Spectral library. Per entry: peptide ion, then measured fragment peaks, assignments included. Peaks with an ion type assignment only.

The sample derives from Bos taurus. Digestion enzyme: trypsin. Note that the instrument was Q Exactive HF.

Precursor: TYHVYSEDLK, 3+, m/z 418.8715
88.040, 1212 [imm. D] | 102.055, 1979 [imm. E] | 110.071, 4314 [imm. H] | 129.102, 4889 [y1-H2O] | 130.087, 2299 [y1-NH3] |
136.076, 9999 [imm. Y] | 147.113, 6409 [y1] | 242.186, 1212 [y2-H2O] | 260.197, 7445 [y2] | 332.109, 2496 [internal SED] |
375.224, 1979 [y3] | 384.167, 1958 [b3-H2O] | 400.197, 2571 [internal YHV] | 402.175, 4892 [b3] | 483.233, 953 [b4-H2O] |
495.170, 541 [internal YSED] | 495.748, 1172 [y8++] | 501.243, 1482 [b4] | 504.269, 869 [y4] | 577.278, 1498 [y9++] |
591.300, 3995 [y5] | 664.305, 686 [b5] | 733.340, 733 [b6-H2O] | 754.363, 2653 [y6] | 853.429, 2248 [y7]
How sure: secure

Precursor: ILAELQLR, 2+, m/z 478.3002
84.044, 321 [imm. E-H2O] | 86.097, 9999 [imm. L/I] | 102.055, 309 [imm. E] | 157.133, 716 [internal LA-CO] | 175.118, 822 [y1] |
185.128, 354 [internal LA] | 199.180, 4797 [a2] | 227.175, 1571 [b2] | 288.203, 390 [y2] | 416.258, 470 [y3] |
529.343, 609 [y4] | 658.382, 1098 [y5] | 729.427, 4328 [y6] | 842.522, 485 [y7]
How sure: secure

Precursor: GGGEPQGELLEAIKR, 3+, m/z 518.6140
115.050, 1666 [b2] | 172.072, 2367 [b3] | 175.118, 1406 [y1] | 244.092, 892 [internal GGE] | 273.119, 1866 [a4] |
301.115, 1811 [b4] | 303.213, 612 [y2] | 412.182, 849 [internal GEPQ] | 487.334, 1189 [y4] | 514.809, 1660 [y9++] |
525.267, 692 [internal PQGEL] | 569.830, 653 [y10-H2O++] | 570.326, 2165 [y10-NH3++] | 578.838, 821 [y10++] | 579.338, 887 [y10++ M+1] |
616.377, 2085 [y5] | 627.362, 9999 [y11++] | 729.467, 1352 [y6] | 842.545, 1222 [y7] | 1028.606, 3911 [y9] |
1156.657, 621 [y10]
How sure: secure

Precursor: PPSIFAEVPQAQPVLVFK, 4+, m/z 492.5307
147.113, 2793 [y1] | 226.120, 6401 [internal PQ] | 294.183, 3205 [y2] | 393.253, 2571 [y3] | 395.234, 2524 [b4] |
425.213, 3503 [internal PQAQ] | 542.294, 4506 [b5] | 563.830, 3081 [y10++] | 613.336, 3740 [b6] | 702.455, 4462 [y6] |
742.374, 9999 [b7] | 841.456, 2676 [b8]
How sure: secure